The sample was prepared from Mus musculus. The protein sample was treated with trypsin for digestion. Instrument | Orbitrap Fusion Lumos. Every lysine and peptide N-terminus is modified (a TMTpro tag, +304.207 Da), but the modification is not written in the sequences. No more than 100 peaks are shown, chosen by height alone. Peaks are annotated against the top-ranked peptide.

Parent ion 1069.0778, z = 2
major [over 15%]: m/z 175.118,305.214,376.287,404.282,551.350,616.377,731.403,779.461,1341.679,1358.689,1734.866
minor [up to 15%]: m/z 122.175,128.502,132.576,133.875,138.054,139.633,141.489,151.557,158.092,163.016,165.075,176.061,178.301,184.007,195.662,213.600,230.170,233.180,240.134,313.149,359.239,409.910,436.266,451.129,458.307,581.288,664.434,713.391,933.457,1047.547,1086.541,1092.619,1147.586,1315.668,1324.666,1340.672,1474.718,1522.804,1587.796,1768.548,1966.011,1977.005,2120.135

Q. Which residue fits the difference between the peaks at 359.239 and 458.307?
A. The two peaks differ by 99.068; this matches valine (V), residue mass 99.068.

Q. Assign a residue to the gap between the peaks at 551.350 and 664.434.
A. Observed difference: 113.084. Matching residue: leucine or isoleucine (L/I). Residue mass: 113.084.

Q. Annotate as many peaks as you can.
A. y1+ at 175.118, y3+ at 359.239, y4+ at 458.307, y6+ at 616.377, y7+ at 731.403, y9+ at 933.457, y11+ at 1147.586, y13+ at 1358.689, b1+ at 404.282, b2+ at 551.350, b3+ at 664.434, b4+ at 779.461, y1-NH3+ at 158.092, y7-H2O+ at 713.391, y13-H2O+ at 1340.672, a1+ at 376.287, internal-PNT at 313.149, intact tag at 305.214

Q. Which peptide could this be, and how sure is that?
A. VFLDPNTLSDDGTVALR [99%]

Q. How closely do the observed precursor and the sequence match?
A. The calculated m/z equals 1069.0766; accordingly, the error equals +1.1 ppm.

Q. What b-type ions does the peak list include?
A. b1, b2, b3 and b4.

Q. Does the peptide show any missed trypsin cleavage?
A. No.

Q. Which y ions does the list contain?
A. y1, y3, y4, y6, y7, y9, y11 and y13.